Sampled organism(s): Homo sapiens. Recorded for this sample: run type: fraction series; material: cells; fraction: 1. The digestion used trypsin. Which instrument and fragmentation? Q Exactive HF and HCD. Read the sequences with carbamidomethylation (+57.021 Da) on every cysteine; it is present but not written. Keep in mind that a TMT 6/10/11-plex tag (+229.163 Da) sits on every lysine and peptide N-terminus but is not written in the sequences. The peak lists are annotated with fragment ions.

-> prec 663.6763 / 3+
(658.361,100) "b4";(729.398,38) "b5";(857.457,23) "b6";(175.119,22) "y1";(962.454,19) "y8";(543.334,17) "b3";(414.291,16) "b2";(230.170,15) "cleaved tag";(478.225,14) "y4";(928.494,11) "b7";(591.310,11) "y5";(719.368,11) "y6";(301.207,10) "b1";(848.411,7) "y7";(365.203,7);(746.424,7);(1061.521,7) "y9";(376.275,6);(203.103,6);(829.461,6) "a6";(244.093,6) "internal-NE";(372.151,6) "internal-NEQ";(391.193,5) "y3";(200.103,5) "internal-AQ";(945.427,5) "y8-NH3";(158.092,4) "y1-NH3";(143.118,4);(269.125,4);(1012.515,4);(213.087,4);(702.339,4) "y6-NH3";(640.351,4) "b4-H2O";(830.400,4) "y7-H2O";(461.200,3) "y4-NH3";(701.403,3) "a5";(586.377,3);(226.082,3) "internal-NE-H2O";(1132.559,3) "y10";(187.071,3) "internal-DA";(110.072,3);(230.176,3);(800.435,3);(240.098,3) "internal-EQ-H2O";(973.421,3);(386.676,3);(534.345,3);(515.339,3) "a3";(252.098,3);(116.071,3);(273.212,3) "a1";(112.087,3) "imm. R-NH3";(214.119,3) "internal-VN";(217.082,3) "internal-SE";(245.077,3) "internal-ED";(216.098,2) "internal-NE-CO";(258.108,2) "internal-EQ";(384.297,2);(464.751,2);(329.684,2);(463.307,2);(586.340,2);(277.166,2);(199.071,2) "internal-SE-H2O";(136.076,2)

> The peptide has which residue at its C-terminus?
R (arginine).

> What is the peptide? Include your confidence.
ALEDAQAVNEQLSSER - firm

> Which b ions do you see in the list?
b1, b2, b3, b4, b5, b6 and b7.